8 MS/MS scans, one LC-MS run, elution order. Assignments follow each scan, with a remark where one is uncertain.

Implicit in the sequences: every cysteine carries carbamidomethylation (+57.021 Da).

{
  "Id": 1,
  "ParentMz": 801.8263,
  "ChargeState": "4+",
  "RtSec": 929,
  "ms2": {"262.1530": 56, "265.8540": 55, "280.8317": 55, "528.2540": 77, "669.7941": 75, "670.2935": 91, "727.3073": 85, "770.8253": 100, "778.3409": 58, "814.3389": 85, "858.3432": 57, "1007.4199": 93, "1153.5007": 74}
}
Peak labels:
m/z 262.1530: y2 +SR
m/z 528.2540: y4 +HE
m/z 778.3409: y6 +SY
m/z 1153.5007: y9 +FNN
m/z 669.7941: y12²⁺ +GGA
m/z 727.3073: y13²⁺ +N[Deamidated]
m/z 770.8253: y14²⁺ +S
m/z 814.3389: y15²⁺ +S
m/z 670.2935: y12²⁺ iso1
Interpretation: SKEEMSNNNNNNNSSSN[Deamidated]GGAFNNSYHESR - 75%; or SKEEMSNNNNNNNSSSNGGAFNN[Deamidated]SYHESR - 10%; or SKEEMSNNNNNNNSSSNGGAFN[Deamidated]NSYHESR - 5%
The site of the modification is ambiguous.

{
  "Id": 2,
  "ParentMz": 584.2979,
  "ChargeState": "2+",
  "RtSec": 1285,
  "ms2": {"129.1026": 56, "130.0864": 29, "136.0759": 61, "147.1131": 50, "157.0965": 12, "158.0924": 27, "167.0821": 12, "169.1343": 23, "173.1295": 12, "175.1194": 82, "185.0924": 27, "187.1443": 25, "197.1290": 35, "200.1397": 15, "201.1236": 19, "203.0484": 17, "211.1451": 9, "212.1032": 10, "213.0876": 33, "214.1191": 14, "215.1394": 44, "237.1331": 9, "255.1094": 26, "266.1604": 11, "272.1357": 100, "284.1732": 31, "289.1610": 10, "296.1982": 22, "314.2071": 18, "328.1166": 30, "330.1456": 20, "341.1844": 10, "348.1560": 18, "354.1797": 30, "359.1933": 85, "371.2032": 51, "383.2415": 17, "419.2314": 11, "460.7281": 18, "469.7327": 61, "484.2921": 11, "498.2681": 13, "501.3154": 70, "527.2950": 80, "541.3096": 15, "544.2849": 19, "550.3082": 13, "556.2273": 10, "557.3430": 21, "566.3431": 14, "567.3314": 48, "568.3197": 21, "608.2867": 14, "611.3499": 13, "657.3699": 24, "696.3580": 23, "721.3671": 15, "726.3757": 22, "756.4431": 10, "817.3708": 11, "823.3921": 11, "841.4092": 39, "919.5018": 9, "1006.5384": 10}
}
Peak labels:
m/z 175.1194: y1 +R
m/z 608.2867: y6
m/z 721.3671: y7 +L
m/z 185.0924: b2 +PS
m/z 348.1560: b3 +Y
m/z 158.0924: y1-NH3
m/z 544.2849: y6-CH4SO
m/z 657.3699: y7-CH4SO
m/z 756.4431: y8-CH4SO
m/z 919.5018: y9-CH4SO
m/z 1006.5384: y10-CH4SO
m/z 167.0821: b2-H2O
m/z 330.1456: b3-H2O
m/z 157.0965: a2
m/z 136.0759: Imm-Y
Interpretation: PSYVLSGAAM[Oxidation]R - 99%
Chemical formula: C50H82N14O16S
Bond coverage: 5 of 10
Order not shown by the fragments: P1-S2, S6-M10

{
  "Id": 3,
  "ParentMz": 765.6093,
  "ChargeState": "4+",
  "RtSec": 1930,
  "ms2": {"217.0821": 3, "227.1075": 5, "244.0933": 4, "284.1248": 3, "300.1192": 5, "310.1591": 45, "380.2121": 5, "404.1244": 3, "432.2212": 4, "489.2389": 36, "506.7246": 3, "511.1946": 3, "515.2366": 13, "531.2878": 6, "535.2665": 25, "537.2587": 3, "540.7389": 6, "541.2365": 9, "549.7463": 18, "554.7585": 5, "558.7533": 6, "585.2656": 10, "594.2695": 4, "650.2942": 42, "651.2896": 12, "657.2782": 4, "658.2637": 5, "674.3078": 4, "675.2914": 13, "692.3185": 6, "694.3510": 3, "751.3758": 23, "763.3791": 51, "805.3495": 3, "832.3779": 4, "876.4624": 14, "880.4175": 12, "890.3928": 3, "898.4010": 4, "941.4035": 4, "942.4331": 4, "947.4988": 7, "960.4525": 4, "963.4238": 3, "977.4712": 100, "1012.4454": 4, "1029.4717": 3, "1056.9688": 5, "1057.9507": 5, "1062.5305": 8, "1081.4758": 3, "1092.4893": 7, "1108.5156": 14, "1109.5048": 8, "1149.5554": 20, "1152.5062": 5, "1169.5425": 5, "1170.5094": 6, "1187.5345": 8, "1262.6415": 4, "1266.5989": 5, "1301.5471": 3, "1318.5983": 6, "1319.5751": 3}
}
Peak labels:
m/z 535.2665: y4
m/z 650.2942: y5 +D
m/z 763.3791: y6 +L
m/z 876.4624: y7 +I
m/z 947.4988: y8 +A
m/z 1062.5305: y9 +D
m/z 1149.5554: y10 +S
m/z 1262.6415: y11 +I
m/z 941.4035: b9
m/z 1056.9688: b19²⁺
m/z 1092.4893: b20²⁺ +A
m/z 300.1192: b3-H2O
m/z 890.3928: b16-H2O²⁺
m/z 404.1244: internal CDQ
Interpretation: TSESVNEGHPDKICDQISDAILDSCLR - 90%
Chemical formula: C124H203N37O49S2
Bond coverage: 9 of 26
Order not shown by the fragments: T1-H9, P10-Q16, S24-R27

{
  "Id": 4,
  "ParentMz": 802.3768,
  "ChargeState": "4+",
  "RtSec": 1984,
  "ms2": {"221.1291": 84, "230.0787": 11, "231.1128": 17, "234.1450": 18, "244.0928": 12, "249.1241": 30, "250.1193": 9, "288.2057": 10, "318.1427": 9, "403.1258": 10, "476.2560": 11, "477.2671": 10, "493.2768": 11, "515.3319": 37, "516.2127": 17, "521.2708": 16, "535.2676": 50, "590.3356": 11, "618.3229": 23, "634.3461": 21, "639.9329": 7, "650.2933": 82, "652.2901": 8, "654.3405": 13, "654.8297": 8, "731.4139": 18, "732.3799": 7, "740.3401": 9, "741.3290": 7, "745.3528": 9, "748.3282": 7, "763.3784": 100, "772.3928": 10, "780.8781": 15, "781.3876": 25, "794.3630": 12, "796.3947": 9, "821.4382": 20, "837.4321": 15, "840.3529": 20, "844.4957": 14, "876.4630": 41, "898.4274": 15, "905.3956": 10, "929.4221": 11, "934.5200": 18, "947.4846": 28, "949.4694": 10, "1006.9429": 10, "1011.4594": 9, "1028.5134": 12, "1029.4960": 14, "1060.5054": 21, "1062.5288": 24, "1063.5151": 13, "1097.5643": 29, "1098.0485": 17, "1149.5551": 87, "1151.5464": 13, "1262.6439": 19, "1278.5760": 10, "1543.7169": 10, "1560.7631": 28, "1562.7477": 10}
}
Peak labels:
m/z 288.2057: y2 +LR
m/z 535.2676: y4 +SC
m/z 650.2933: y5 +D
m/z 763.3784: y6 +L
m/z 876.4630: y7 +I
m/z 1062.5288: y9 +DA
m/z 1149.5551: y10 +S
m/z 1262.6439: y11 +I
m/z 249.1241: b2 +FT
m/z 1011.4594: b27³⁺
m/z 231.1128: b2-H2O
m/z 318.1427: b3-H2O
m/z 221.1291: a2
m/z 244.0928: internal NE
Interpretation: FTSESVNEGHPDKICDQISDAILDSCLR - 90%
Chemical formula: C133H212N38O50S2
Bond coverage: 10 of 27
Order not shown by the fragments: F1-T2, S3-Q17, D20-A21, S25-C26

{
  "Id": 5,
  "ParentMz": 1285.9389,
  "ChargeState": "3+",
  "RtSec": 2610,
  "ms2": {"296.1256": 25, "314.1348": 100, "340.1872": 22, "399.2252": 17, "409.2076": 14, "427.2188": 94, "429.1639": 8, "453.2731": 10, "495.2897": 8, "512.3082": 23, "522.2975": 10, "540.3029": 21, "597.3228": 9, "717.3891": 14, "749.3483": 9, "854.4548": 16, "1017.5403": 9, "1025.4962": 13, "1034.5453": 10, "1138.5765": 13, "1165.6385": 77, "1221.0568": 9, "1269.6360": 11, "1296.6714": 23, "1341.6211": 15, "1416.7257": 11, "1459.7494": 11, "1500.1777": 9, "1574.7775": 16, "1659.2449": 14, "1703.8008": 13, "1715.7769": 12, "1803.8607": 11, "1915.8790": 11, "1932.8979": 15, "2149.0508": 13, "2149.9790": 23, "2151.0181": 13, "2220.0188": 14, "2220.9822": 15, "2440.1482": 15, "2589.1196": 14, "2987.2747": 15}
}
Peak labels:
m/z 717.3891: y6
m/z 854.4548: y7 +H
m/z 1165.6385: y10 +PLT
m/z 1296.6714: y11 +M
m/z 1459.7494: y12 +Y
m/z 1803.8607: y15 +TEN
m/z 1932.8979: y16 +E
m/z 2220.0188: y19 +ATD
m/z 2440.1482: y21 +GY
m/z 314.1348: b3 +SPE
m/z 427.2188: b4 +L
m/z 540.3029: b5 +I
m/z 597.3228: b6 +G
m/z 1025.4962: b11
m/z 1138.5765: b12 +I
m/z 1269.6360: b13 +M
m/z 1915.8790: y16-NH3
m/z 1500.1777: y26-NH3²⁺
m/z 296.1256: b3-H2O
m/z 409.2076: b4-H2O
m/z 522.2975: b5-H2O
m/z 399.2252: a4
m/z 512.3082: a5
m/z 340.1872: internal PEL
m/z 453.2731: internal PELI
Interpretation: SPELIGAGDQGIMFGYATDETENYMPLTHHYATLL - 90%
Chemical formula: C172H255N41O56S2
Bond coverage: 16 of 34
Order not shown by the fragments: S1-E3, A7-G11, G15-Y16, A17-D19, T21-N23, P26-T28, H30-L35

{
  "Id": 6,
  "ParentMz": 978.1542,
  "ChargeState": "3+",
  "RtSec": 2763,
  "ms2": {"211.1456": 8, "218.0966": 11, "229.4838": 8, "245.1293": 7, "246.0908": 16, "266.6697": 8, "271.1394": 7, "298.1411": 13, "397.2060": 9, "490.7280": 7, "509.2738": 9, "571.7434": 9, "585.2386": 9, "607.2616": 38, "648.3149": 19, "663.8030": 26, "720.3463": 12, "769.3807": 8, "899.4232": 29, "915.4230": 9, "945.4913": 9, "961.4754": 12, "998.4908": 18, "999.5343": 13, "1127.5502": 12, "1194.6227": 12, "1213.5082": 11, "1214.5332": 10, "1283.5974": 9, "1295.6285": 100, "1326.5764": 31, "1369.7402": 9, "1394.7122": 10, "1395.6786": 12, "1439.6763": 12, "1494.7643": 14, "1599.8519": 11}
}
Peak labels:
m/z 509.2738: y5
m/z 899.4232: y9
m/z 998.4908: y10 +V
m/z 1127.5502: y11 +E
m/z 1295.6285: y13 +PA
m/z 648.3149: y13²⁺
m/z 1394.7122: y14 +V
m/z 246.0908: b2 +NM
m/z 1213.5082: b12
m/z 1326.5764: b13 +L
m/z 1439.6763: b14 +L
m/z 218.0966: a2
m/z 245.1293: internal MI
m/z 298.1411: internal PAE
m/z 397.2060: internal VPAE
Interpretation: NMITGTSQADVALLVVPAEVGGFEGAFSK, carrying an aluminium ion in place of three protons (+23.958 Da) at an undetermined site - 40%; or something else - 60%

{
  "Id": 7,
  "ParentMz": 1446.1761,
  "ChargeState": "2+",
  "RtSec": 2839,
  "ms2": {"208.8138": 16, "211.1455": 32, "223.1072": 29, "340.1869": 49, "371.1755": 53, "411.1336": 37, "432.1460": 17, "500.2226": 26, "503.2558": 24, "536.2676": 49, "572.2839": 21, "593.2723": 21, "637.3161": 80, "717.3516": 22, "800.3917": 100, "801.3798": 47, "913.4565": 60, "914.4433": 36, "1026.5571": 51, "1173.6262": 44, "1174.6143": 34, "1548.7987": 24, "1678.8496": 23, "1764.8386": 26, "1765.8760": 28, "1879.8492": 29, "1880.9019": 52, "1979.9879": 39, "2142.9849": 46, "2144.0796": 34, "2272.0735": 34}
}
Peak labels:
m/z 536.2676: y6
m/z 637.3161: y7 +T
m/z 800.3917: y8 +Y
m/z 913.4565: y9 +L
m/z 1026.5571: y10 +L
m/z 1173.6262: y11 +F
m/z 1548.7987: y14 +DFL
m/z 1764.8386: y16 +SE
m/z 411.1336: b3 +SYC
m/z 223.1072: a2
m/z 211.1455: internal PI
m/z 340.1869: internal PIE
m/z 371.1755: internal CPI
m/z 717.3516: internal PIEYVD
Interpretation: SYCPIEYVDSEDFLFLLYTSGSTGK - 90%
Chemical formula: C132H191N27O44S
Bond coverage: 9 of 24
Order not shown by the fragments: S1-C3, P4-D9, S10-E11, D12-L14, S20-K25

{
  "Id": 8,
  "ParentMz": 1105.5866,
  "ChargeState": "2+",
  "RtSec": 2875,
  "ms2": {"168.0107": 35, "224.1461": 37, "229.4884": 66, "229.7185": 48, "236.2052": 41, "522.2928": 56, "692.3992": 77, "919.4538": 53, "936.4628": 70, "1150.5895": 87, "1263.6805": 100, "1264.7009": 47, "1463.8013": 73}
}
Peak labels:
m/z 522.2928: y4
m/z 692.3992: y6 +GI
m/z 936.4628: y8 +ED
m/z 1150.5895: y10 +TI
m/z 1263.6805: y11 +L
m/z 1463.8013: y13 +SL
m/z 919.4538: y8-NH3
Interpretation: LGGGTFDVSLLTIEDGIFEVK - 30%; or LGGGTFDVSLLTLEDGIFEVK - 30%; or LGGGTFDVSILTIEDGIFEVK - 25%
Leucine and isoleucine cannot be told apart here.

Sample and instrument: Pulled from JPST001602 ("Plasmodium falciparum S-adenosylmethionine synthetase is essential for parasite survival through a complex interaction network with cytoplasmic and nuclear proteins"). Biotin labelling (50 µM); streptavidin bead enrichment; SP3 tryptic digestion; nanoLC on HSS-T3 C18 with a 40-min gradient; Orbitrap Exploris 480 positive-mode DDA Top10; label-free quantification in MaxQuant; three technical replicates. Conditions of this sample: organism: Plasmodium falciparum; strain: NF54; extract: streptavidin pull-down of biotinylated proteins; method: nanoLC-MS/MS Orbitrap Exploris 480 DDA positive mode. Proteolytic enzyme: trypsin. The peptide ions were fragmented by HCD.